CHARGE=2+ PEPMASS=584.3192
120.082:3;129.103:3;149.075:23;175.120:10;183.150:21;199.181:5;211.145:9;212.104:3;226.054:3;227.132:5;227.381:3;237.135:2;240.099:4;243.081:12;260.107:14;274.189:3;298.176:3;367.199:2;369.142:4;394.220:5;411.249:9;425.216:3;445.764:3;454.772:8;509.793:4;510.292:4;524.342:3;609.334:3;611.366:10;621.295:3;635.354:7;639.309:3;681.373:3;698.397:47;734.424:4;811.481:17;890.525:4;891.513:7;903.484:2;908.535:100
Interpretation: MQPLSSIHVR
Probability: 99%
Next best: n/a
Formula: C50H86N16O14S
Theoretical neutral mass: 1166.6230 Da
Precursor mass error: +0.7 ppm
Matched intensity: 80%
Source protein: Telomere-associated protein RIF1 (RIF1, Q5UIP0)
Location: 321-330
Protein's organism: Homo sapiens
Measured neutral mass: 1166.624 Da
Peptide ends: one end was not made by the enzyme
Order not fixed by the main ion series: M1-Q2, S6-I7
Peak annotations: 175.12 (y1), 274.19 (y2), 411.25 (y3), 611.37 (y5), 698.40 (y6), 811.48 (y7), 908.54 (y8), 454.77 (y8++), 260.11 (b2), 394.22 (y3-NH3), 681.37 (y6-NH3), 890.53 (y8-H2O), 891.51 (y8-NH3), 445.76 (y8-H2O++), 509.79 (y9-H2O++), 510.29 (y9-NH3++), 243.08 (b2-NH3), 183.15 (PL-CO internal), 211.15 (PL internal), 237.14 (HV internal), 298.18 (PLS internal), 425.22 (SSIH internal), 635.35 (PLSSIH internal)

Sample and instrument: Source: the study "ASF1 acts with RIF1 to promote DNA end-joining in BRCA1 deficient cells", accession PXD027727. Sample source (organism): Homo sapiens. Conditions of this sample: strain: HEK293T; material: cells; genotype: SFB tag knock-in at endogenous RIF1 N-terminus; treatment: bait: SFB-RIF1; extract: chromatin fraction, tandem affinity purification. Cleavage enzyme: trypsin. The peptide ions were fragmented by HCD; the mass spectrometer was Q Exactive HF.